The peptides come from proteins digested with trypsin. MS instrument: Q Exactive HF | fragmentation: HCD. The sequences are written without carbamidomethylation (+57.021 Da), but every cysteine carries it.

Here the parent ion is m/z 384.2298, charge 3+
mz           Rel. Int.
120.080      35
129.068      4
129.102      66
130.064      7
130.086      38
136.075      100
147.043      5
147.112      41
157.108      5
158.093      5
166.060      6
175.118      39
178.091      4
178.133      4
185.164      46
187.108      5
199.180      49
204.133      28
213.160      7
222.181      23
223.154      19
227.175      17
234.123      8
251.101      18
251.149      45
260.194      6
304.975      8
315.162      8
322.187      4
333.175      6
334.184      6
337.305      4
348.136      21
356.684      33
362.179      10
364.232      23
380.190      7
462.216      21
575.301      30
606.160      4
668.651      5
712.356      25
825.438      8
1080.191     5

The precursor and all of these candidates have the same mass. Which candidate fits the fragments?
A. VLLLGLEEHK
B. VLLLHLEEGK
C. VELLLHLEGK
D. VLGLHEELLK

B, i.e. VLLLHLEEGK. b and y ions that find a matching peak: 5 for A, 9 for B, 3 for C and 3 for D.

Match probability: 99%
Marked peaks: 129.102 is y1-18, 185.164 is a2, 147.112 is y1, 130.086 is y1-17, 356.684 is y6^2+, 575.301 is y5, 204.133 is y2, 712.356 is y6, 364.232 is LLH internal, 462.216 is y4, 362.179 is HLE-18 internal, 825.438 is y7, 315.162 is y3-18, 380.190 is HLE internal, 213.160 is b2, 333.175 is y3, 187.108 is y2-17